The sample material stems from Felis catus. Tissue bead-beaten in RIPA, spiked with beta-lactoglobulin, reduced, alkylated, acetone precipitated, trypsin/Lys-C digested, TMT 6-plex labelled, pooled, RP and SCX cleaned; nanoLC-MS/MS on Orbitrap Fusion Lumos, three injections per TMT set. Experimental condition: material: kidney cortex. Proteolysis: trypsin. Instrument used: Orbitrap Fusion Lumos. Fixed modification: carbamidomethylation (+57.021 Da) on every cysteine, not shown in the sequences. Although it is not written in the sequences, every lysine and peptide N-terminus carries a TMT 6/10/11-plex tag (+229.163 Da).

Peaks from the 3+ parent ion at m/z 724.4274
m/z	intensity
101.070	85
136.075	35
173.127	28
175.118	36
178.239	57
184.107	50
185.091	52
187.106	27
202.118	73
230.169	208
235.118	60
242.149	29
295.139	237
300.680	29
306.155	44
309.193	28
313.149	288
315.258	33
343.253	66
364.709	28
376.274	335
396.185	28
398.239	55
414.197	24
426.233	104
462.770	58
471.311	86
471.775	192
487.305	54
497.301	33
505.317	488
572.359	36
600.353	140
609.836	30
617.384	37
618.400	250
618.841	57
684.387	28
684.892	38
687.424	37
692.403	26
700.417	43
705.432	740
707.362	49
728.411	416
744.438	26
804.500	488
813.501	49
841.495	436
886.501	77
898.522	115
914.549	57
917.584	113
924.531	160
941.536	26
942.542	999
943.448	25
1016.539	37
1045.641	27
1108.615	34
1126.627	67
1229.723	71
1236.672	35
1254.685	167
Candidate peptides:
1. IQEQLTPSQIVSLEK, probability 0.99
Modified residues: only the fixed ones | Chemical formula: C91[13C]8H169N21[15N]2O30 | Theoretical neutral mass: 2170.2615 Da | Explained intensity: 82% | Bonds covered: 13 of 14 | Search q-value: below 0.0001 | Organism: Felis catus
Peak assignments: 101.070: imm Q, 185.091: int PS, 187.106: int VS, 230.169: cleaved tag, 242.149: int QL, 295.139: int PSQ-H2O, 313.149: int PSQ, 315.258: a1, 343.253: b1, 376.274: y1, 414.197: int TPSQ, 426.233: int PSQI, 471.311: b2, 487.305: y2-H2O, 505.317: y2, 572.359: a3, 600.353: b3, 618.400: y3, 687.424: y4-H2O, 700.417: a4, 705.432: y4, 728.411: b4, 804.500: y5, 813.501: a5, 841.495: b5, 914.549: a6, 917.584: y6, 924.531: b6-H2O, 942.542: b6, 1045.641: y7, 1108.615: b8-H2O, 1126.627: b8, 1229.723: y9, 1236.672: b9-H2O, 1254.685: b9